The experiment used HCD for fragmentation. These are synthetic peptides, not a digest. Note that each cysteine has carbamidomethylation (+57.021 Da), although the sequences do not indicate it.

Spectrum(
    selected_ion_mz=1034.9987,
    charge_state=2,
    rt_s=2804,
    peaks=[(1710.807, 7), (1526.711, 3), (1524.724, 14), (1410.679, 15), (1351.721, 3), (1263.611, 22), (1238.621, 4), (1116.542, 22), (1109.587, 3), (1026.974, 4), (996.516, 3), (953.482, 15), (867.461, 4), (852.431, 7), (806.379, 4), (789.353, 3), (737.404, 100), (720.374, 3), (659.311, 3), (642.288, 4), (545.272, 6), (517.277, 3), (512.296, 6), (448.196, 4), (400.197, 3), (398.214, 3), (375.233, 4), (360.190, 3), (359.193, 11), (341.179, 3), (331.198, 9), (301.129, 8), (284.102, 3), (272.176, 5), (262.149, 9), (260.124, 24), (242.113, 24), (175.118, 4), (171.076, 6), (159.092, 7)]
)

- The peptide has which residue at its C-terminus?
  Arginine, symbol R.

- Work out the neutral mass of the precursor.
  2067.983 Da, from (m/z − 1.00728) × 2.

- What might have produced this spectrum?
  TSAVWNFFYTDPQHISR, probability 99%

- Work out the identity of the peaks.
  175.118: y1, 262.149: y2, 375.233: y3, 512.296: y4, 737.404: y6, 852.431: y7, 953.482: y8, 1116.542: y9, 1263.611: y10, 1410.679: y11, 1524.724: y12, 1710.807: y13, 260.124: b3, 359.193: b4, 545.272: b5, 659.311: b6, 806.379: b7, 720.374: y6-NH3, 171.076: b2-H2O, 242.113: b3-H2O, 341.179: b4-H2O, 642.288: b6-NH3, 789.353: b7-NH3, 331.198: a4, 517.277: a5, 301.129: int. WN, 400.197: int. VWN, 448.196: int. WNF, 159.092: imm. W

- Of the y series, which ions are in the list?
  y1, y2, y3, y4, y6, y7, y8, y9, y10, y11, y12 and y13.

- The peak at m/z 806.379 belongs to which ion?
  At m/z 806.379 the ion is b7, which denotes the first 7 residues (TSAVWNF), charge 1+.

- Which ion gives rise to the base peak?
  m/z 737.404 is labelled y6, which refers to the last 6 residues (PQHISR), charge 1+.

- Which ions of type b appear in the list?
  b3, b4, b5, b6 and b7.